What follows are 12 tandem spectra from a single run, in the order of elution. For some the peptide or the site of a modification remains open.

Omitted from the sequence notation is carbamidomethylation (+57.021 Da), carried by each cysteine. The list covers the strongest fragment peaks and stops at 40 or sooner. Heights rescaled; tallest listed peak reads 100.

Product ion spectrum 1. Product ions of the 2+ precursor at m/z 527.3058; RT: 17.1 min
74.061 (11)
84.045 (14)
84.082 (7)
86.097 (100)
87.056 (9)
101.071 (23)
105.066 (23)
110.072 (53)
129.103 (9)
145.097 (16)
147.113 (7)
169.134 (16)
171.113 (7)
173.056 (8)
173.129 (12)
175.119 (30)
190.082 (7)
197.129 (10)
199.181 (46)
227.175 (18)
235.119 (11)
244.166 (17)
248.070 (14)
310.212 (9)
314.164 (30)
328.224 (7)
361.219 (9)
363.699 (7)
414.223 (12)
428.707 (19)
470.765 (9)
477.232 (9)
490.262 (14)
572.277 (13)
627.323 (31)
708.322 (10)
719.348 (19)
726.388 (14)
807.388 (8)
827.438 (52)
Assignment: IITVHESVR
Probability: 99%
Next best: none
Molecular formula: C46H80N14O14
Fragment matches: 86.097 imm(L/I); 110.072 imm(H); 827.438 y7; 199.181 a2; 627.323 y5; 175.119 y1; 314.164 y5++; 227.175 b2; 726.388 y6; 490.262 y4; 84.045 imm(E-H2O); 414.223 y7++; 74.061 imm(T); 310.212 b3-H2O; 361.219 y3; 470.765 y8++; 328.224 b3; 363.699 y6++

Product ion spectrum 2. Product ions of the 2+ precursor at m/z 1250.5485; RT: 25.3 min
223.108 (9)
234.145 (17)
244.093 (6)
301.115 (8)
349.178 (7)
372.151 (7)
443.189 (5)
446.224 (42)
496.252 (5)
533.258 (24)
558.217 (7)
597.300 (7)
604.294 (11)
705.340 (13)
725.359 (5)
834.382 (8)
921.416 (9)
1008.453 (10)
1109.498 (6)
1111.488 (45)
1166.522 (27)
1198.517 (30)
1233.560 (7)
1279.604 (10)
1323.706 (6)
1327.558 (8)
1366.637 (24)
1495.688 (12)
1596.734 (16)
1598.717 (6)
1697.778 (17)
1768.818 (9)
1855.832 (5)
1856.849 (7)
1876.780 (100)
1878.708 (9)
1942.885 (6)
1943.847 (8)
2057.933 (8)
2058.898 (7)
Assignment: GAGDAADSSATTESLGTSSETASPDSK
Probability: 99%
Next best: none
Molecular formula: C97H158N28O49
Fragment matches: 446.224 y4; 1166.522 y12; 1366.637 y14; 533.258 y5; 1697.778 y17; 234.145 y2; 1596.734 y16; 705.340 y7; 1495.688 y15; 604.294 y6; 1008.453 y10; 1279.604 y13; 921.416 y9; 1768.818 y18; 834.382 y8; 2057.933 y21; 301.115 b4; 372.151 b5; 349.178 y3; 1856.849 y19 isotope; 558.217 b7; 244.093 AGD internal; 1109.498 y11; 1942.885 y20; 443.189 b6; 1855.832 y19

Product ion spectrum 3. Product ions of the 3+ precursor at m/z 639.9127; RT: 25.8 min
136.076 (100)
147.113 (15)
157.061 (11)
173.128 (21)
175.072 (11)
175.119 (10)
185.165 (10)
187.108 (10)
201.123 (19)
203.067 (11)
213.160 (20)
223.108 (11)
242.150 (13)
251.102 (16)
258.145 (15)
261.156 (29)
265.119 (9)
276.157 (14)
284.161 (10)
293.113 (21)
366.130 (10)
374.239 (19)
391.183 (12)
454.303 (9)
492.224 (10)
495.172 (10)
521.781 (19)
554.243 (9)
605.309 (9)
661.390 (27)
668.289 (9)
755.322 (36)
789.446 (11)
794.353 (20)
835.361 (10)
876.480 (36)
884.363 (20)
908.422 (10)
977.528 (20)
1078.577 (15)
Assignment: SDYESSSDYESNYDEK
Probability: 99%
Next best: none
Molecular formula: C79H108N18O38
Fragment matches: 136.076 imm(Y); 755.322 y6; 884.363 y7; 147.113 y1; 258.145 y2-H2O; 276.157 y2; 391.183 y3; 175.072 a2; 203.067 b2; 495.172 b4; 366.130 b3; 554.243 y4; 668.289 y5
Probable second peptide in the scan: LSTTSQSSILGGK (2+), giving 201.123 b2; 261.156 y3; 374.239 y4; 661.390 y7; 789.446 y8; 876.480 y9; 977.528 y10; 1078.577 y11

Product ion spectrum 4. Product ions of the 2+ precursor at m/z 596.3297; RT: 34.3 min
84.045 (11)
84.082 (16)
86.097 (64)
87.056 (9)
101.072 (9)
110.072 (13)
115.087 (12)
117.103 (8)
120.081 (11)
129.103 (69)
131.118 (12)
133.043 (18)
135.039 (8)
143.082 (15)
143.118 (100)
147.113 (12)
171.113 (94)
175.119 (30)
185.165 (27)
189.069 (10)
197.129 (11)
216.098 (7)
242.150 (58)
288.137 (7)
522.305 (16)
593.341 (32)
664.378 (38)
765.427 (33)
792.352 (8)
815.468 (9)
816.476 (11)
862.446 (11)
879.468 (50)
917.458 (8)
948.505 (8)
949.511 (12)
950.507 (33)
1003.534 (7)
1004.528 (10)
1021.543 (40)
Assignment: AVAANTAASFIR
Probability: 99%
Next best: none
Molecular formula: C52H86N16O16
Fragment matches: 143.118 a2; 171.113 b2; 86.097 imm(L/I); 242.150 b3; 879.468 y8; 1021.543 y10; 664.378 y6; 765.427 y7; 950.507 y9; 593.341 y5; 175.119 y1; 522.305 y4; 143.082 AA internal; 115.087 AA-CO internal; 120.081 imm(F); 862.446 y8-NH3; 87.056 imm(N); 216.098 NT internal; 1003.534 y10-H2O

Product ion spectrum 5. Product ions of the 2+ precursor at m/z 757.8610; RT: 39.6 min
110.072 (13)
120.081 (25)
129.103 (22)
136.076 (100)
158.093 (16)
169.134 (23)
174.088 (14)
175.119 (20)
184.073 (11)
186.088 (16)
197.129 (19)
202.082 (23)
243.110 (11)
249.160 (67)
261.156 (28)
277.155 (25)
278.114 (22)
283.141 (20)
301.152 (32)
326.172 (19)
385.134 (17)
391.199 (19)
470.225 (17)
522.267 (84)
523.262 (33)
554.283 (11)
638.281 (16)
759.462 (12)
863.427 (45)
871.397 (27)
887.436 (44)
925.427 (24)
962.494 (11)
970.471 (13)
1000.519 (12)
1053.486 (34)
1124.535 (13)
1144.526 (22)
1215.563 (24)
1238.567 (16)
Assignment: LYNAGASSLDFDNK
Probability: 90%
Next best: none
Molecular formula: C66H99N17O24
Fragment matches: 136.076 imm(Y); 249.160 a2; 1053.486 y10; 261.156 y2; 277.155 b2; 120.081 imm(F); 925.427 y8; 129.103 y1-H2O; 391.199 b3; 1238.567 y12; 638.281 y5; 243.110 NAG internal

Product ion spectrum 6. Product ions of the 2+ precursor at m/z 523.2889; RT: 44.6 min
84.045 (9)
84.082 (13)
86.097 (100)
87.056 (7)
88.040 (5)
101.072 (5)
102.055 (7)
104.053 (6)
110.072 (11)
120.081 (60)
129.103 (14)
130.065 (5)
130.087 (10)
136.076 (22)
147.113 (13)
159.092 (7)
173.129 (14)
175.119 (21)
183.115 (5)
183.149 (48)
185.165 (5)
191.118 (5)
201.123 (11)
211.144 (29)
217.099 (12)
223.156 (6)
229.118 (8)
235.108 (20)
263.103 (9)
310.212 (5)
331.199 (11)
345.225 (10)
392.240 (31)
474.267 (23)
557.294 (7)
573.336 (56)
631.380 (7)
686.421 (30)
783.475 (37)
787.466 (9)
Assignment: FDPLVEAVR
Probability: 99%
Next best: none
Molecular formula: C48H76N12O14
Fragment matches: 86.097 imm(L/I); 120.081 imm(F); 573.336 y5; 183.149 PL-CO internal; 783.475 y7; 392.240 y7++; 686.421 y6; 211.144 PL internal; 474.267 y4; 175.119 y1; 235.108 a2; 201.123 VE-CO internal; 345.225 y3; 84.045 imm(E-H2O); 263.103 b2; 229.118 VE internal; 102.055 imm(E); 88.040 imm(D); 310.212 PLV internal

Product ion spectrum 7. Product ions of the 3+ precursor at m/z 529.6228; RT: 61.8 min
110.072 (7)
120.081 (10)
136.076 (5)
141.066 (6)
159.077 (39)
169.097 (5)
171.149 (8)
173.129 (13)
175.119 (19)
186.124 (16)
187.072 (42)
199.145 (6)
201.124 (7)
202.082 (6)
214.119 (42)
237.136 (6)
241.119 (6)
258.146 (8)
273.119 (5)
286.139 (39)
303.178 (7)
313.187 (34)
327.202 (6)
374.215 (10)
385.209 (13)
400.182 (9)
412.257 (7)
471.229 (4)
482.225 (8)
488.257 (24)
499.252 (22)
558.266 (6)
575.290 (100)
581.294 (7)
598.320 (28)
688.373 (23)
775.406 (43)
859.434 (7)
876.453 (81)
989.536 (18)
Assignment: DAVVNVITSISNAQR
Probability: 99%
Next best: none
Molecular formula: C66H115N21O24
Fragment matches: 575.290 y5; 876.453 y8; 775.406 y7; 214.119 VN internal; 187.072 b2; 286.139 b3; 159.077 a2; 313.187 VVN internal; 598.320 b6; 488.257 y4; 688.373 y6; 499.252 b5; 175.119 y1; 989.536 y9; 186.124 VN-CO internal; 173.129 SI-CO internal; 385.209 b4; 374.215 y3; 258.146 a3; 482.225 b5-NH3; 171.149 VV-CO internal; 303.178 y2; 412.257 VVNV internal; 581.294 b6-NH3; 859.434 y8-NH3; 201.124 SI internal; 199.145 VV internal; 558.266 y5-NH3; 202.082 SN internal; 327.202 NVI internal; 273.119 SNA internal; 471.229 y4-NH3

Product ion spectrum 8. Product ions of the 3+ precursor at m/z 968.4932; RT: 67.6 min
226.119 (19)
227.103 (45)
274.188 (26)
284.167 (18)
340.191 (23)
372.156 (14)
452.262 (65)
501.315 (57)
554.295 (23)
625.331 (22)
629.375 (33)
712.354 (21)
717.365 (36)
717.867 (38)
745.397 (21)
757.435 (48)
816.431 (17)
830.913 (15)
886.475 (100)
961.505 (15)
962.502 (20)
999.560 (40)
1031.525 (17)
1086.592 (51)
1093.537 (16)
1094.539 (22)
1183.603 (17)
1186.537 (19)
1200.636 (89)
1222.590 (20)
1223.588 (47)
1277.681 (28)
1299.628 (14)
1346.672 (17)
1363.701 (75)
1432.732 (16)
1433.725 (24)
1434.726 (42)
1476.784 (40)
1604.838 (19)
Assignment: GAPVSAAASSGGSDALQLYNSIEQQGGIVR
Probability: 99%
Next best: none
Molecular formula: C122H199N37O45
Fragment matches: 886.475 y8; 1200.636 y11; 1363.701 y12; 501.315 y5; 1086.592 y10; 757.435 y7; 999.560 y9; 1476.784 y13; 629.375 y6; 274.188 y2; 554.295 b7; 625.331 b8; 1186.537 b15; 226.119 b3; 1604.838 y14; 1183.603 y11-NH3; 1346.672 y12-NH3; 1299.628 b16

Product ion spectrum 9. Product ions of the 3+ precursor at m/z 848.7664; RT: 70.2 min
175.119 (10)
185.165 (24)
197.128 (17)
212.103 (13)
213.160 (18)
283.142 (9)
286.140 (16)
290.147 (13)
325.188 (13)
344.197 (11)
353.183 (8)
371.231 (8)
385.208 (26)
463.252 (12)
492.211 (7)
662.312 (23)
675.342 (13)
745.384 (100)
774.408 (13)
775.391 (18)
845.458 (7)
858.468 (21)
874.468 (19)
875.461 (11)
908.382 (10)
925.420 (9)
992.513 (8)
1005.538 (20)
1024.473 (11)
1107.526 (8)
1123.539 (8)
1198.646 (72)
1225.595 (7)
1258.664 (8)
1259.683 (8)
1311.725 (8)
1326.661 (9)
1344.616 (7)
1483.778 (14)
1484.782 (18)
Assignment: VGNYDQTFVVYGPVFLPNATQSK
Probability: 90%
Next best: none
Molecular formula: C118H174N28O35
Fragment matches: 745.384 y7; 858.468 y8; 1005.538 y9; 325.188 LPN internal; 463.252 y4; 875.461 y16-NH3++; 344.197 y3-H2O; 1024.473 b9; 908.382 b8-NH3; 283.142 PNA internal; 1123.539 b10; 492.211 DQTF internal
Probable second peptide in the scan: VIGDLPNIVIGISDDR (2+), giving 175.119 y1; 213.160 b2; 290.147 y2; 385.208 b4; 662.312 y6; 775.391 y7; 874.468 y8; 1198.646 y11; 1311.725 y12; 1483.778 y14

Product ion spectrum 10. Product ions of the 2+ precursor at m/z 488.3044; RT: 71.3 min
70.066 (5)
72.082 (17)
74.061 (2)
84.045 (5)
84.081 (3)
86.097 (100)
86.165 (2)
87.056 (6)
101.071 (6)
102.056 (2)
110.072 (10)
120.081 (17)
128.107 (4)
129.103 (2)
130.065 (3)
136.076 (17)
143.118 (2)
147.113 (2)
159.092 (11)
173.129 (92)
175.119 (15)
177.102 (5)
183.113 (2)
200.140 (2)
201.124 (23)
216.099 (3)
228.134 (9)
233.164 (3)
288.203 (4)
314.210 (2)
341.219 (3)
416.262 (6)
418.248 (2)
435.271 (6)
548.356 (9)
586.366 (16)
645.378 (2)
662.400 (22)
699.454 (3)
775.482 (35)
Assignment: LSLVFQLR
Probability: 98%
Next best: none
Molecular formula: C46H78N12O11
Fragment matches: 86.097 imm(L/I); 173.129 a2; 775.482 y6; 201.124 b2; 662.400 y5; 72.082 imm(V); 120.081 imm(F); 175.119 y1; 101.071 imm(Q); 416.262 y3; 84.045 imm(Q-NH3); 288.203 y2; 183.113 b2-H2O; 645.378 y5-NH3; 314.210 b3

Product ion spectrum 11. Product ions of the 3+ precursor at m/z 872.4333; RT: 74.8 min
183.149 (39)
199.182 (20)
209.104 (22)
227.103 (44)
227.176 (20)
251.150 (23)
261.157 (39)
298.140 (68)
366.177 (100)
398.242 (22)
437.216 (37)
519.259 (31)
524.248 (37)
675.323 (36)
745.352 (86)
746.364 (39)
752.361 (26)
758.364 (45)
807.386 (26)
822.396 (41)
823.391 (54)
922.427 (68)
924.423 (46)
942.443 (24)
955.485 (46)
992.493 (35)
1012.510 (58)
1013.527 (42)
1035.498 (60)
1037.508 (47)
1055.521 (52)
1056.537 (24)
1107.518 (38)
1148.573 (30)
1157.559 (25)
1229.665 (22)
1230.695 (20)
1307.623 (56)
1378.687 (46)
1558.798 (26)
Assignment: FLLQQNNFSADDPLGPLPEGWEK
Probability: 60%
Next best: none
Fragment matches: 745.352 y6; 1012.510 y9; 955.485 y8; 261.157 b2; 519.259 y4
Probable second peptide in the scan: DLHASLDAVFGGNWNK (2+), giving 366.177 b3; 437.216 b4; 524.248 b5; 675.323 y6; 752.361 b7; 823.391 b8; 992.493 y9; 1107.518 y10

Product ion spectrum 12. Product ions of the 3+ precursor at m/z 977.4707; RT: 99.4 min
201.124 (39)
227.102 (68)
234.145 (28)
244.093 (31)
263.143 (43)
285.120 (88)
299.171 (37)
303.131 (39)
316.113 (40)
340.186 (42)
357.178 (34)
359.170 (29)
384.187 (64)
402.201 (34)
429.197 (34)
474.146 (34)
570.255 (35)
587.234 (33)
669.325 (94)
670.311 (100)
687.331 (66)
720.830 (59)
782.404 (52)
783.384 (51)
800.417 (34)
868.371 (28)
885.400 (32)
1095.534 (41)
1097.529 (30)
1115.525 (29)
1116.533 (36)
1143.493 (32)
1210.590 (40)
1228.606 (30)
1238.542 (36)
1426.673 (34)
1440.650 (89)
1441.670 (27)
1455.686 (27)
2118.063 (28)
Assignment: SNTVEGVIAEDLPELSELNEDDLNALM
Probability: 90%
Next best: none
Molecular formula: C123H200N30O50S
Fragment matches: 670.311 b7-NH3; 669.325 b7-H2O; 285.120 b3-H2O; 227.102 PE internal; 687.331 b7; 384.187 b4-H2O; 782.404 b8-H2O; 783.384 b8-NH3; 263.143 y2; 340.186 LPE internal; 1210.590 b12-H2O; 316.113 AED internal; 303.131 b3; 201.124 TV internal; 299.171 LNA internal; 1116.533 b11 isotope; 570.255 b6-H2O; 800.417 b8; 402.201 b4; 357.178 ELN internal; 429.197 IAED internal; 474.146 NEDD internal; 244.093 NE internal; 1228.606 b12; 1115.525 b11

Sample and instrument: The proteins underwent trypsin digestion. Which fragmentation method? HCD.